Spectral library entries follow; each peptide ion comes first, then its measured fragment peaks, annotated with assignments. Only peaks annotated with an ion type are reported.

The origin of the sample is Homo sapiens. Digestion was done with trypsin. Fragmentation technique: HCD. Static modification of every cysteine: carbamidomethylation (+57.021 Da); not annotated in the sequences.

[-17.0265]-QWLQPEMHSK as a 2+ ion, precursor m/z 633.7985
110.07 -> I=3 "imm. H"
129.10 -> I=8 "y1-H2O"
130.09 -> I=1 "y1-NH3"
214.16 -> I=1 "internal LQ-CO"
225.10 -> I=1 "internal HS"
234.14 -> I=3 "y2"
242.15 -> I=14 "internal LQ"
269.11 -> I=2 "internal MH"
270.12 -> I=2 "a2"
298.12 -> I=7 "b2"
364.67 -> I=2 "y6²⁺"
371.20 -> I=8 "y3"
383.21 -> I=10 "a3"
411.20 -> I=23 "b3"
419.70 -> I=7 "y7-H2O²⁺"
428.23 -> I=3 "internal WLQ"
428.70 -> I=2 "y7²⁺"
484.23 -> I=2 "y4-H2O"
495.20 -> I=7 "internal PEMH"
502.24 -> I=10 "y4"
582.23 -> I=6 "internal PEMHS"
631.29 -> I=4 "y5"
710.33 -> I=10 "y6-H2O"
728.34 -> I=100 "y6"
839.37 -> I=14 "y7-NH3"
P(correct): 0.99

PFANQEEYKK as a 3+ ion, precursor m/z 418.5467
120.08 -> I=73 "imm. F"
129.10 -> I=100 "y1-H2O"
130.09 -> I=20 "y1-NH3"
136.08 -> I=28 "imm. Y"
147.11 -> I=30 "y1"
186.09 -> I=4 "internal AN"
191.12 -> I=23 "internal FA-CO"
217.14 -> I=70 "a2"
219.12 -> I=12 "internal FA"
241.08 -> I=13 "internal EE-H2O"
243.11 -> I=3 "internal NQ"
245.13 -> I=47 "b2"
257.20 -> I=5 "y2-H2O"
258.18 -> I=3 "y2-NH3"
259.10 -> I=4 "internal EE"
275.21 -> I=24 "y2"
292.17 -> I=23 "internal YK"
316.17 -> I=41 "b3"
333.16 -> I=4 "internal FAN"
402.22 -> I=8 "a4"
403.20 -> I=3 "internal EYK-H2O"
421.21 -> I=4 "internal EYK"
430.21 -> I=31 "b4"
438.28 -> I=30 "y3"
469.74 -> I=3 "y7²⁺"
541.25 -> I=11 "b5-NH3"
549.31 -> I=17 "y4-H2O"
558.27 -> I=16 "b5"
567.32 -> I=36 "y4"
570.28 -> I=3 "y9-NH3²⁺"
578.80 -> I=4 "y9²⁺"
678.35 -> I=9 "y5-H2O"
687.32 -> I=4 "b6"
696.37 -> I=20 "y5"
807.40 -> I=13 "y6-NH3"
824.43 -> I=4 "y6"
921.44 -> I=4 "y7-NH3"
938.47 -> I=13 "y7"
1009.50 -> I=3 "y8"
P(correct): 0.99